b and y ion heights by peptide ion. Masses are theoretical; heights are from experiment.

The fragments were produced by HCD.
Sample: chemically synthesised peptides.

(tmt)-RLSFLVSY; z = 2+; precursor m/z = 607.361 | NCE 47
182.081:0.97 y1
269.113:0.39 y2
367.232:0.52 b4++
386.271:0.34 b1
423.774:0.32 b5++
473.308:0.04 b6++
499.355:0.07 b2
586.387:0.45 b3
733.456:1.00 b4
846.540:0.33 b5
945.608:0.02 b6

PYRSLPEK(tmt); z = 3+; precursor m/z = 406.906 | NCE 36
209.116:0.08 b3++
252.632:0.16 b4++
261.123:0.04 b2
301.689:0.19 y3++
309.174:0.05 b5++
357.700:0.02 b6++
376.276:1.00 y1
417.224:0.21 b3
479.798:0.09 y6++
504.257:0.35 b4
505.318:0.85 y2
561.329:0.48 y7++
602.371:0.62 y3
617.341:0.36 b5
715.455:0.02 y4
802.487:0.05 y5

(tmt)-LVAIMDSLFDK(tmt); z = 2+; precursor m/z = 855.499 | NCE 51
343.254:1.00 b1
376.276:0.23 y1
442.323:0.62 b2
491.303:0.05 y2
513.360:0.40 b3
626.444:0.08 b4
638.371:0.03 y3
757.484:0.01 b5
872.511:0.04 b6

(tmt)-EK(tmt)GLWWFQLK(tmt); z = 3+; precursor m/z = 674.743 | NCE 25
359.213:0.10 b1
376.276:0.55 y1
443.792:0.33 b4++
489.360:0.48 y2
536.831:0.76 b5++
568.826:0.14 y6++
617.418:0.58 y3
629.871:1.00 b6++
703.405:0.93 b7++
764.487:0.61 y4
767.435:0.79 b8++
823.977:0.46 b9++
950.566:0.37 y5
1136.645:0.10 y6

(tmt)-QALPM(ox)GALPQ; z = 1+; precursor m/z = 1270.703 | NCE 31
244.129:0.09 y2
357.213:0.02 y3
358.229:0.16 b1
429.266:0.50 b2
542.350:1.00 b3
639.403:0.04 b4
729.360:0.11 y7
786.438:0.04 b5
843.460:0.05 b6
914.497:0.25 b7
1027.581:0.21 b8

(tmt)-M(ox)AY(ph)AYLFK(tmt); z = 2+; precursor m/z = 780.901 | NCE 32
376.276:1.00 y1
377.206:0.46 b1
448.243:0.13 b2
523.344:0.76 y2
636.428:0.49 y3
691.272:0.17 b3
799.492:0.32 y4
870.529:0.35 y5
925.373:0.19 b5
1038.457:0.21 b6
1113.558:0.28 y6
1184.595:0.61 y7
1185.525:0.24 b7

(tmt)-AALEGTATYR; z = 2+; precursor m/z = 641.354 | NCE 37
175.119:1.00 y1
301.207:0.61 b1
338.182:0.14 y2
372.244:0.59 b2
439.230:0.07 y3
485.328:0.50 b3
510.267:0.09 y4
611.315:0.07 y5
614.371:0.59 b4
668.336:0.67 y6
671.393:0.35 b5
772.440:0.51 b6
797.379:0.27 y7
843.477:0.49 b7
910.463:0.29 y8
944.525:0.33 b8
981.500:0.55 y9

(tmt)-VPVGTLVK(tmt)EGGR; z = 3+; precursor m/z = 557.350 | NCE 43
175.119:0.73 y1
289.162:0.31 y3
329.239:0.88 b1
388.235:0.03 y5++
418.204:0.05 y4
426.291:0.03 b2
437.769:0.04 y6++
494.311:0.06 y7++
525.360:0.05 b3
544.835:0.02 y8++
573.346:0.16 y9++
582.381:0.10 b4
622.880:0.15 y10++
671.406:1.00 y11++
683.429:0.13 b5
775.462:0.07 y5
796.513:0.05 b6
874.531:0.06 y6
987.615:0.05 y7
1145.684:0.14 y9
1244.752:0.04 y10
1341.805:0.04 y11

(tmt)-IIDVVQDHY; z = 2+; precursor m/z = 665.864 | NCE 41
319.140:0.15 y2
343.254:0.20 b1
434.167:0.04 y3
456.338:0.10 b2
562.226:0.01 y4
571.365:1.00 b3
575.327:0.01 b8++
661.294:0.01 y5
670.434:0.51 b4
769.502:0.22 b5
897.561:0.05 b6
1012.588:0.13 b7

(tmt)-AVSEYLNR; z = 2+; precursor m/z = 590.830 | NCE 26
175.119:0.79 y1
289.162:0.04 y2
301.207:0.40 b1
400.276:0.33 b2
402.246:0.06 y3
487.308:0.09 b3
565.309:0.88 y4
616.350:1.00 b4
694.352:0.07 y5
779.414:0.73 b5
781.384:0.39 y6
880.452:0.51 y7
892.498:0.63 b6
1006.541:0.63 b7

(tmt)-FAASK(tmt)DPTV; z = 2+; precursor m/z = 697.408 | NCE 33
316.187:0.02 y3
377.239:0.05 b1
448.276:0.03 b2
482.305:0.03 b5++
519.313:0.03 b3
539.818:1.00 b6++
588.345:0.01 b7++
638.869:0.06 b8++
875.504:0.01 y6
946.541:0.02 y7
1017.578:0.02 y8
1078.630:0.01 b6